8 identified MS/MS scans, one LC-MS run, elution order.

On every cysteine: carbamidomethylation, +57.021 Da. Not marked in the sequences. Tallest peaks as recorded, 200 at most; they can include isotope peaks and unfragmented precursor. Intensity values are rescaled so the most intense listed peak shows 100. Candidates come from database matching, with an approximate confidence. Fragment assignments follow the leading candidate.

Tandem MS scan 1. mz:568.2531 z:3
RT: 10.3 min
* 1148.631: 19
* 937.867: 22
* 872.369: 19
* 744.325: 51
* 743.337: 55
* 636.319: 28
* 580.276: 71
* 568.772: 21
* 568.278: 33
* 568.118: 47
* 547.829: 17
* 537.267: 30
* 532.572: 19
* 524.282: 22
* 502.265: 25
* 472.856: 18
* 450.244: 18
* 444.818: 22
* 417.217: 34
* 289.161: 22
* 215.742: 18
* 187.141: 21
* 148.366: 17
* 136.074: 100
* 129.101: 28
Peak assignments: 289.16 [y2+] | 417.22 [y3+] | 580.28 [y4+] | 743.34 [y5+] | 872.37 [y6+] | 744.33 [b6+] | 136.07 [immonium Y]
Proposed sequence: QRDETNSEYYQNR (prob. 90%)

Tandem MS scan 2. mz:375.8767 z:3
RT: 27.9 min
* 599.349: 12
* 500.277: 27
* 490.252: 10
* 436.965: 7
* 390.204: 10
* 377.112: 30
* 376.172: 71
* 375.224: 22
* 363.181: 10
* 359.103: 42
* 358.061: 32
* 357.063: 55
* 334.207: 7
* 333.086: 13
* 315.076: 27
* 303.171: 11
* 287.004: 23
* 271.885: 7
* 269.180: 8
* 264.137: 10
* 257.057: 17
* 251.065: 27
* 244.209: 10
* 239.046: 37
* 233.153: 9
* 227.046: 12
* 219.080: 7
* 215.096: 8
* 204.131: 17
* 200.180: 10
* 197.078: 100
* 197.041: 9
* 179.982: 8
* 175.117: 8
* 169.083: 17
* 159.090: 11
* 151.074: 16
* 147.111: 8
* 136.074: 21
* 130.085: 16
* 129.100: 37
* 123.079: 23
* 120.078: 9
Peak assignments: 147.11 [y1+] | 204.13 [y2+] | 390.20 [y3+] | 264.14 [y4++] | 500.28 [b4+] | 599.35 [b5+] | 490.25 [b8++] | 129.10 [y1-H2O+] | 130.09 [y1-NH3+] | 159.09 [immonium W]
Proposed sequence: RTLEVHWGK (prob. 90%)

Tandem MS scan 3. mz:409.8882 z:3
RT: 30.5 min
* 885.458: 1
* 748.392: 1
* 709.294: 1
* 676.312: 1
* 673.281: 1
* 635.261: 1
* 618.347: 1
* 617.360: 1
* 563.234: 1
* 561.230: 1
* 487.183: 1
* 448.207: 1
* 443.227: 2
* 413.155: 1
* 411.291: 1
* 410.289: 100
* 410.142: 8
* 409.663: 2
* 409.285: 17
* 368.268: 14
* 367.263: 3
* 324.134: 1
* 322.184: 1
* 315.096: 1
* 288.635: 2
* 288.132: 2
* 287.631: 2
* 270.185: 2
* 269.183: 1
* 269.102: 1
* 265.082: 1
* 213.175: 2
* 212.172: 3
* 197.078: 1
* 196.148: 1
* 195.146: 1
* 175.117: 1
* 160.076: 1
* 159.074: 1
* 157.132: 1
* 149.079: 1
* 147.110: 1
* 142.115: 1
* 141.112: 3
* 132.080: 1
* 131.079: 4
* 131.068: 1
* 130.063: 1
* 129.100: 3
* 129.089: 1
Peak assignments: 147.11 [y1+] | 617.36 [y6+] | 748.39 [y7+] | 885.46 [y8+] | 443.23 [y8++] | 159.07 [b2+] | 129.10 [y1-H2O+] | 131.08 [a2+]
Proposed sequence: SAALHMTINAAK (prob. 90%)

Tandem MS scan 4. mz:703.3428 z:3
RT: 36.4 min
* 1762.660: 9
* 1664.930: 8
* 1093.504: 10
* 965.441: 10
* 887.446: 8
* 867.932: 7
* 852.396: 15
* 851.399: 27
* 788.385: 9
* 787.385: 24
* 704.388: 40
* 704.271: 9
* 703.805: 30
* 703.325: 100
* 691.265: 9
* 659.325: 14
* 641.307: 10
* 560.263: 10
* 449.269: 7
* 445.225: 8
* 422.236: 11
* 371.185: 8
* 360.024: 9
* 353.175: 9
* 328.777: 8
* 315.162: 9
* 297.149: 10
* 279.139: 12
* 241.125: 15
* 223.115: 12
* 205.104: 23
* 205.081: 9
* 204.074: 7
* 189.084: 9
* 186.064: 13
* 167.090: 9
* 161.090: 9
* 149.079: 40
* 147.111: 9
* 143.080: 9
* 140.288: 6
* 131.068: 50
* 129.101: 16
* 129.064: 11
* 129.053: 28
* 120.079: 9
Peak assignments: 147.11 [y1+] | 422.24 [y3+] | 851.40 [y7+] | 965.44 [y8+] | 1093.50 [y9+] | 189.08 [b2+] | 560.26 [b5+] | 659.33 [b6+] | 787.39 [b7+] | 129.10 [y1-H2O+] | 641.31 [b6-H2O+] | 161.09 [a2+] | 120.08 [immonium F] | 788.39 [b7+ isotope] | 852.40 [y7+ isotope]
Proposed sequence: STNKEVQVEQNPNSMFQK (prob. 99%)

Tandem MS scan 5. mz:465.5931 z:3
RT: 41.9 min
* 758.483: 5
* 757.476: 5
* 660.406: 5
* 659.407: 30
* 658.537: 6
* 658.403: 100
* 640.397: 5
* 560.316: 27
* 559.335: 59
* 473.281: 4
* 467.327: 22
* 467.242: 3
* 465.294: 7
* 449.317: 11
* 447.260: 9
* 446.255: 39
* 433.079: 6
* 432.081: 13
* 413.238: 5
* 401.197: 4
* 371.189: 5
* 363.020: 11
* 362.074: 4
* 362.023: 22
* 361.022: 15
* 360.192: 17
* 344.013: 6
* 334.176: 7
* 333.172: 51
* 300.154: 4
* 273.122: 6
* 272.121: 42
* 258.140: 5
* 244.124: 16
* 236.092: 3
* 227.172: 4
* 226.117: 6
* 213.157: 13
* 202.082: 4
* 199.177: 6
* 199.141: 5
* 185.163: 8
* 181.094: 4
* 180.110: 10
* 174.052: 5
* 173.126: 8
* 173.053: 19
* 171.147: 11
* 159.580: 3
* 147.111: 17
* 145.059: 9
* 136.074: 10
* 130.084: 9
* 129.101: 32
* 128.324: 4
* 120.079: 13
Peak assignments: 147.11 [y1+] | 300.15 [b3+] | 413.24 [b4+] | 560.32 [b11++] | 129.10 [y1-H2O+] | 130.08 [y1-NH3+] | 258.14 [y2-H2O+]
Proposed sequence: DALIDAAAHKIEK (prob. 90%)

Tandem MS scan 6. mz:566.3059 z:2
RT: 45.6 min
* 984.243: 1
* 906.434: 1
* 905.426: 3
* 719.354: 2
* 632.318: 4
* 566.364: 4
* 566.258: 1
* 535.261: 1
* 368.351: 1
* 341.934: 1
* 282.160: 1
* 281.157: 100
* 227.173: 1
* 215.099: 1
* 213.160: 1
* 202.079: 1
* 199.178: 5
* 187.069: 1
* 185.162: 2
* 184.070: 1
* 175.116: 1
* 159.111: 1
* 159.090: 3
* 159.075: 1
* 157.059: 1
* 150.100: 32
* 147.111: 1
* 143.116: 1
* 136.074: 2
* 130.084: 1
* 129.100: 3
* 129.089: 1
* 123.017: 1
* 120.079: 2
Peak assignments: 147.11 [y1+] | 535.26 [y5+] | 632.32 [y6+] | 719.35 [y7+] | 905.43 [y8+] | 227.17 [b2+] | 129.10 [y1-H2O+] | 130.08 [y1-NH3+] | 199.18 [a2+] | 159.09 [immonium W] | 906.43 [y8+ isotope]
Proposed sequence: LIWSPETASK (prob. 90%)

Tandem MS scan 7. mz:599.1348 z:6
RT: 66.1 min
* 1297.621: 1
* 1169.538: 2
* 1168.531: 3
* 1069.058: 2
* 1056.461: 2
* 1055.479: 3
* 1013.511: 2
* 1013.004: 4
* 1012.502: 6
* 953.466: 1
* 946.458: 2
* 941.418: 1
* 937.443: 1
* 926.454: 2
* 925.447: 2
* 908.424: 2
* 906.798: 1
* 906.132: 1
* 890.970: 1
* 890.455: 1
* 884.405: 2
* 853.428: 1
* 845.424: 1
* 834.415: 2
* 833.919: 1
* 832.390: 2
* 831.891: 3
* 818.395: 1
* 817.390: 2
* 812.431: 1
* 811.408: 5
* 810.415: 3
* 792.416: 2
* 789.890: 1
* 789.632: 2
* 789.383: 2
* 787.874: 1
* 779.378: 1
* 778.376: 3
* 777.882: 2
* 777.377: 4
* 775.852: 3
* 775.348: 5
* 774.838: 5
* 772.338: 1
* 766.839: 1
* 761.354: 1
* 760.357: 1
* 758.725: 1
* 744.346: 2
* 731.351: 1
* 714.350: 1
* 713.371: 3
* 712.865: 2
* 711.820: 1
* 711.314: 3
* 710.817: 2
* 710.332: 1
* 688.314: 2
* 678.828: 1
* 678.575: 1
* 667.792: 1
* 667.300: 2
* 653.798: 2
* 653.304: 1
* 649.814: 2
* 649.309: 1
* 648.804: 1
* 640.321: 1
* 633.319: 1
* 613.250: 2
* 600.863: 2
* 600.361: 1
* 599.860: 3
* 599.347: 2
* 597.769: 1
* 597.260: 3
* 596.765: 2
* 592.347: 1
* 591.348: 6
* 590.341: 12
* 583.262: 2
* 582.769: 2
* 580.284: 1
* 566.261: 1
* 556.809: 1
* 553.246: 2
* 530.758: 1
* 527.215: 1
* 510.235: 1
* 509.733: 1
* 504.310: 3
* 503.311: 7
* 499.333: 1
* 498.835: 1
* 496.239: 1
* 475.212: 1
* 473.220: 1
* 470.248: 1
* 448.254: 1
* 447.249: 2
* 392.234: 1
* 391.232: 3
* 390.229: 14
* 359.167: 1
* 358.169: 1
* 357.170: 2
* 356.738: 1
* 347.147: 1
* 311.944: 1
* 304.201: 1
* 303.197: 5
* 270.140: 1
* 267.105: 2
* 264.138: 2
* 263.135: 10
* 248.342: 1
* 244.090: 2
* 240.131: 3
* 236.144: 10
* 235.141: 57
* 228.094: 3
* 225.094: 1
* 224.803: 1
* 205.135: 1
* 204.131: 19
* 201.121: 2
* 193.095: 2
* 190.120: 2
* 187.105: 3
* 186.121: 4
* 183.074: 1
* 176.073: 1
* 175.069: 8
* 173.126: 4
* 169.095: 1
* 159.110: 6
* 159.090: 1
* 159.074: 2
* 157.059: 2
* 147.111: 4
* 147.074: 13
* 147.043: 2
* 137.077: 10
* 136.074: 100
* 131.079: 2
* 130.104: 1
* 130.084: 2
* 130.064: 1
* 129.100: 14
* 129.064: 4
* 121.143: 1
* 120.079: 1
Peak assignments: 147.11 [y1+] | 204.13 [y2+] | 303.20 [y3+] | 390.23 [y4+] | 503.31 [y5+] | 590.34 [y6+] | 925.45 [y9+] | 1168.53 [y11+] | 712.87 [y13++] | 777.38 [y14++] | 833.92 [y15++] | 263.14 [b2+] | 129.10 [y1-H2O+] | 130.08 [y1-NH3+] | 186.12 [y2-H2O+] | 187.11 [y2-NH3+] | 792.42 [y8-H2O+] | 908.42 [y9-NH3+] | 235.14 [a2+] | 131.08 [SA-CO internal] | 147.07 [SS-CO internal] | 157.06 [SS-H2O internal] | 159.07 [SA internal] | 173.13 [SL-CO internal] | 175.07 [SS internal] | 201.12 [SL internal] | 225.09 [HS internal] | 244.09 [DQ internal] | 267.11 [EH internal] | 357.17 [IDQ internal] | 136.07 [immonium Y] | 130.10 [y1-H2O+ isotope] | 137.08 [immonium Y isotope] | 176.07 [SS internal isotope] | 205.14 [y2+ isotope] | 236.14 [a2+ isotope] | 264.14 [b2+ isotope] | 304.20 [y3+ isotope] | 391.23 [y4+ isotope] | 392.23 [y4+ 2nd isotope] | 504.31 [y5+ isotope] | 591.35 [y6+ isotope] | 592.35 [y6+ 2nd isotope] | 713.37 [y13++ isotope] | 777.88 [y14++ isotope] | 834.42 [y15++ isotope] | 1169.54 [y11+ isotope]
Proposed sequence: YVSSATEHSAIGNHIDQLIEKKNEDGYSLSVGK (prob. 90%)

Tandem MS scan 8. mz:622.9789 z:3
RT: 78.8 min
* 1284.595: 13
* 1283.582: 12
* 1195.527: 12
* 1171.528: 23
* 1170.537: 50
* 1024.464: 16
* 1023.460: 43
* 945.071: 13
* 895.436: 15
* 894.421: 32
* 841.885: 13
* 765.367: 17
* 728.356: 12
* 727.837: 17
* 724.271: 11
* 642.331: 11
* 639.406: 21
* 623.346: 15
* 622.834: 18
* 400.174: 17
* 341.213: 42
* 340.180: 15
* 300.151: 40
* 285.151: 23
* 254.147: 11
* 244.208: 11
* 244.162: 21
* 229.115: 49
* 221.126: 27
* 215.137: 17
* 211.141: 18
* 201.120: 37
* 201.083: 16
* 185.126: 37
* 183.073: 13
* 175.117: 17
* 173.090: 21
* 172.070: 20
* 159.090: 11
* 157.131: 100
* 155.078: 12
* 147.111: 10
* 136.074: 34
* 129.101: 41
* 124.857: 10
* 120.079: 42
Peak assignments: 175.12 [y1+] | 254.15 [y4++] | 765.37 [y6+] | 894.42 [y7+] | 1023.46 [y8+] | 1170.54 [y9+] | 727.84 [y12++] | 841.89 [y14++] | 185.13 [b2+] | 300.15 [b3+] | 157.13 [a2+] | 285.15 [LGN internal] | 120.08 [immonium F] | 1024.46 [y8+ isotope]
Proposed sequence: ALDLGNLFEEEEGFKR (prob. 90%)

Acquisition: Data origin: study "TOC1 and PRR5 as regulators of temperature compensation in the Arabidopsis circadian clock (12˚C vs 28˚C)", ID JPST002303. The sample under study is from Arabidopsis thaliana. For digestion, trypsin was used. For these measurements the instrument was Orbitrap Exploris 480 and fragmentation was done by HCD.